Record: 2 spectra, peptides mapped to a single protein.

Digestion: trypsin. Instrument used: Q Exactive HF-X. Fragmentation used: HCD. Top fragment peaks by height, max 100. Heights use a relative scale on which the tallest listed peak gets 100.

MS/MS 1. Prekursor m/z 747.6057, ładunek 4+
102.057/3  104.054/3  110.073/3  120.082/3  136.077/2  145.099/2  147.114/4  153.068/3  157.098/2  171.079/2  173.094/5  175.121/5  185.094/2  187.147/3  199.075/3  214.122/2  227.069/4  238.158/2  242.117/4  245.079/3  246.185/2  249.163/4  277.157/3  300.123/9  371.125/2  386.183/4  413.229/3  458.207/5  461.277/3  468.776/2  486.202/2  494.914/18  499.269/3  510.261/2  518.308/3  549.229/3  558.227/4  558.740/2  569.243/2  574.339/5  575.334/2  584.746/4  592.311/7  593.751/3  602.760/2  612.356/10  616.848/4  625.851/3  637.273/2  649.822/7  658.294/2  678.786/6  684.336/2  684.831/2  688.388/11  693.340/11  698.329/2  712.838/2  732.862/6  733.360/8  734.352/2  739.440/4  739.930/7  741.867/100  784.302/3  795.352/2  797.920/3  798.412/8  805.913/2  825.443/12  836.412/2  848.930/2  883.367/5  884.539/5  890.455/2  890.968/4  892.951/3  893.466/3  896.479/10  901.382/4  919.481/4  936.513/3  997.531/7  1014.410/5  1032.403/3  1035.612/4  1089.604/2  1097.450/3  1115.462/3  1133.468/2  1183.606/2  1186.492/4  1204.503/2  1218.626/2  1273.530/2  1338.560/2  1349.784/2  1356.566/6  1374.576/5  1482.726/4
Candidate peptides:
  EDGSFEHVMTASTIPSDWTAHNGSAALR - secure
Fragment annotation: {"175.121": "y1+", "574.339": "y6+", "688.388": "y7+", "825.443": "y8+", "413.229": "y8++", "896.479": "y9+", "997.531": "y10+", "499.269": "y10++", "1183.606": "y11+", "592.311": "y11++", "649.822": "y12++", "693.340": "y13++", "1482.726": "y14+", "741.867": "y14++", "494.914": "y14+++", "798.412": "y15++", "848.930": "y16++", "245.079": "b2+", "901.382": "b8+", "1133.468": "b10+", "1204.503": "b11+", "602.760": "b11++", "684.336": "y13-H2O++", "684.831": "y13-NH3++", "732.862": "y14-H2O++", "733.360": "y14-NH3++", "227.069": "b2-H2O+", "371.125": "b4-H2O+", "784.302": "b7-H2O+", "883.367": "b8-H2O+", "1014.410": "b9-H2O+", "1115.462": "b10-H2O+", "558.227": "b10-H2O++", "1186.492": "b11-H2O+", "593.751": "b11-H2O++", "1273.530": "b12-H2O+", "637.273": "b12-H2O++", "1374.576": "b13-H2O+", "102.057": "a1+", "145.099": "TA-CO internal", "157.098": "PS-CO internal", "173.094": "TA internal", "185.094": "PS internal", "300.123": "PSD internal", "486.202": "PSDW internal", "658.294": "PSDWTA internal", "104.054": "M immonium", "110.073": "H immonium", "120.082": "F immonium"}
Likely also present: RNDLIPNLVNTVK [z=2] - y1+ 147.114, y2+ 246.185, b3+ 386.183, y4+ 461.277, b5+ 612.356, b9+ 1035.612

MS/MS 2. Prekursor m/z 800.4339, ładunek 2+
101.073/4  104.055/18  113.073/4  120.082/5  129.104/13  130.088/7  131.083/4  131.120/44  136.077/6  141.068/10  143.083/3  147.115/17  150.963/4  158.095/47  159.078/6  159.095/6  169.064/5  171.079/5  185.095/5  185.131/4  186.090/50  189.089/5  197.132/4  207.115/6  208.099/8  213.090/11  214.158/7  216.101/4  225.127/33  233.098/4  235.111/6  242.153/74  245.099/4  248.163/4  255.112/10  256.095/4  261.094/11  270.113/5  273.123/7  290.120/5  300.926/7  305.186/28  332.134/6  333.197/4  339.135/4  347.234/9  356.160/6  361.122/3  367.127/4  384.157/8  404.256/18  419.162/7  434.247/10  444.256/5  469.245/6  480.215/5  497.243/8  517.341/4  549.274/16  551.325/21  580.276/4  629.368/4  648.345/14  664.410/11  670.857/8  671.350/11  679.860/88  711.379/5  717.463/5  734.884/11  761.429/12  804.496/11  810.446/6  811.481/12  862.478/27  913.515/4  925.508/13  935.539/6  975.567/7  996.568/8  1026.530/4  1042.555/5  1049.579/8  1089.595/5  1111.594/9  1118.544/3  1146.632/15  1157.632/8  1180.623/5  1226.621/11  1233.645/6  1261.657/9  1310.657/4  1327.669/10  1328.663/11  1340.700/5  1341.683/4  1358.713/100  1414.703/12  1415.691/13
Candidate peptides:
  IQPDGNLTLVDTWK - secure
Fragment annotation: {"147.115": "y1+", "333.197": "y2+", "434.247": "y3+", "549.274": "y4+", "648.345": "y5+", "761.429": "y6+", "862.478": "y7+", "975.567": "y8+", "1146.632": "y10+", "1261.657": "y11+", "1358.713": "y12+", "679.860": "y12++", "242.153": "b2+", "129.104": "y1-H2O+", "130.088": "y1-NH3+", "1340.700": "y12-H2O+", "1341.683": "y12-NH3+", "670.857": "y12-H2O++", "671.350": "y12-NH3++", "734.884": "y13-H2O++", "225.127": "b2-NH3+", "214.158": "a2+", "185.095": "PD-CO internal", "213.090": "PD internal", "270.113": "PDG internal", "384.157": "PDGN internal", "497.243": "PDGNL internal", "101.073": "Q immonium", "159.095": "W immonium"}
Likely also present: NASTDDANFLFVGTK [z=2] - b2+ 186.090, y2+ 248.163, b3+ 273.123, y3+ 305.186, y4+ 404.256, y5+ 551.325, y6+ 664.410, y7+ 811.481, y9+ 996.568, y10+ 1111.594, y11+ 1226.621, y12+ 1327.669, y13+ 1414.703

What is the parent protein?
6-phosphogluconolactonase (C122C_0297, A0A9Q3SXU9, Leuconostoc gasicomitatum).

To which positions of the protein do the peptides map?
IQPDGNLTLVDTWK (116-129), EDGSFEHVMTASTIPSDWTAHNGSAALR (220-247).

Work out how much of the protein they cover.
That is 42 of 343 residues, so 12%.